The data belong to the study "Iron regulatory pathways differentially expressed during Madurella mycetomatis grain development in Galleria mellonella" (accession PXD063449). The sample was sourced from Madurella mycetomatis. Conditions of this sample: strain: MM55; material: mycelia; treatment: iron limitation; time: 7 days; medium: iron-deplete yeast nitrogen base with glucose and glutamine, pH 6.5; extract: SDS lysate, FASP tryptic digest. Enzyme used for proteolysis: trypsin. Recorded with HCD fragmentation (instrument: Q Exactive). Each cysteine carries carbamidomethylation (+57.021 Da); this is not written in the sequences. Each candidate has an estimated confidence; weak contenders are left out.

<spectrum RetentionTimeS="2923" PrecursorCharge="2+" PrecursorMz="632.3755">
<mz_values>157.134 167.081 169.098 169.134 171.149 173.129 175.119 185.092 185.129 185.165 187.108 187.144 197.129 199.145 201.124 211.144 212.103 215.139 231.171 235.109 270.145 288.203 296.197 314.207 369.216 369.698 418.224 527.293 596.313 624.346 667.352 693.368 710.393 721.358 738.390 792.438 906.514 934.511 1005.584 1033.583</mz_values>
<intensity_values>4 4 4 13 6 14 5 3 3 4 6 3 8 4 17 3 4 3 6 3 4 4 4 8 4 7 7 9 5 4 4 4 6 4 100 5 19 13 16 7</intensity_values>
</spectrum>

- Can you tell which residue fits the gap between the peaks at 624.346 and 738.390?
  The gap comes to 114.044. The residue that fits is asparagine (N), residue mass 114.043.

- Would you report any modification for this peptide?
  None to report.

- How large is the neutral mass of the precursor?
  Subtract 1.00728 from the m/z and multiply the result by 2: 1262.736 Da.

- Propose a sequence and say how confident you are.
  AAIRDPNPVVVL
Certainty: 0.99

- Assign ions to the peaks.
  157.134: int(AI-CO)
169.134: int(PV-CO)
171.149: int(VV-CO)
185.129: int(AI)
197.129: int(PV)
199.145: int(VV)
212.103: int(PN)
231.171: y2
296.197: int(PVV)
369.698: b7++
418.224: b8++
527.293: b5
624.346: b6
710.393: a7
721.358: b7-NH3
738.390: b7
906.514: a9
934.511: b9
1005.584: a10
1033.583: b10

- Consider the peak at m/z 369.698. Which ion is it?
  At m/z 369.698 the ion is b7++, which denotes the first 7 residues (AAIRDPN), charge 2+.

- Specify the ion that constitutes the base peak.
  m/z 738.390 represents b7, namely the first 7 residues (AAIRDPN), charge 1+.

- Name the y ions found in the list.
  y2.

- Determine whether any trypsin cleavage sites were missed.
  Yes, 1; the enzyme did not cut after R4.